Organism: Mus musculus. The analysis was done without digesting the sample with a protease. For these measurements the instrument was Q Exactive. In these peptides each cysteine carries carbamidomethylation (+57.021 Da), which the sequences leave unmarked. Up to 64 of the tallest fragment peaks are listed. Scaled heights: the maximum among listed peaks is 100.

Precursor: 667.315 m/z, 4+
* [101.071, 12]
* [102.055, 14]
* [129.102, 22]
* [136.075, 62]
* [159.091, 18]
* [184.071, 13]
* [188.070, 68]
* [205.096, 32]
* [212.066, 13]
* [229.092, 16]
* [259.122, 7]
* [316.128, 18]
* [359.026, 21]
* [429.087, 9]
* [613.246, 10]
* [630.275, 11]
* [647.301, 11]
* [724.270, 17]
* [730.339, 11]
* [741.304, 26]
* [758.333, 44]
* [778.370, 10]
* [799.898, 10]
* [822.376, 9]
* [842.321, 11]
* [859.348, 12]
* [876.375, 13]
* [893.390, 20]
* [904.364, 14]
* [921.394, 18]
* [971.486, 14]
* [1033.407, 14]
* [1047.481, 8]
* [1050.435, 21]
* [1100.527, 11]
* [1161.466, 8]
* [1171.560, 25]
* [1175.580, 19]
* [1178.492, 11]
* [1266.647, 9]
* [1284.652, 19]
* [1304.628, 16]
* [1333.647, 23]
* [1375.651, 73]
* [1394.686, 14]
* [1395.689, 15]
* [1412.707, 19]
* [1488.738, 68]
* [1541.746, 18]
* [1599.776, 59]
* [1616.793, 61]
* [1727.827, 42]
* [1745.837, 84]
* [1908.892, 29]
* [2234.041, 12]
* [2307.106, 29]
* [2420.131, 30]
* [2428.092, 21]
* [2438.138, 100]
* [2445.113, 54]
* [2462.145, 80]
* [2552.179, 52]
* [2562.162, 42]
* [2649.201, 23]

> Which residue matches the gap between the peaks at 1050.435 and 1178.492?
The distance between the peaks is 128.057, which fits the residue mass of glutamine (Q), 128.059.

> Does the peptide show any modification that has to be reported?
No, none to report.

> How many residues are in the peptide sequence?
Number of residues: 21.

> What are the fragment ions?
2438.138: y(19)
1745.837: y(14)
2462.145: b(20)
1375.651: y(11)
1488.738: y(12)
136.075: imm. Y
1616.793: y(13)
1599.776: y(13)-NH3
2445.113: b(20)-NH3
2552.179: y(20)
758.333: b(6)
1727.827: y(14)-H2O
205.096: y(1)
2420.131: y(19)-H2O
2307.106: y(18)
1908.892: y(15)
741.304: b(6)-NH3
1050.435: b(8)
1175.580: y(9)
159.091: imm. W
921.394: b(7)
316.128: y(2)-H2O
229.092: b(2)
1304.628: y(10)
904.364: b(7)-NH3
102.055: imm. E
1033.407: b(8)-NH3
212.066: b(2)-NH3
101.071: imm. Q
1178.492: b(9)
630.275: b(5)
730.339: a(6)
799.898: y(13)-H2O^2
613.246: b(5)-NH3
778.370: b(19)^3
1047.481: y(8)
1161.466: b(9)-NH3

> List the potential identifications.
NNMRNQYEQLAEKNRKDAEEW [99%]

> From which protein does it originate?
Keratin, type I cytoskeletal 10 (Krt10, P02535), residues 317 to 337.

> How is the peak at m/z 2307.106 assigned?
The ion y(18) gives the peak at m/z 2307.106; it corresponds to the last 18 residues (RNQYEQLAEKNRKDAEEW), charge 1+.

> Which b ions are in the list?
b2, b5, b6, b7, b8, b9, b19 and b20.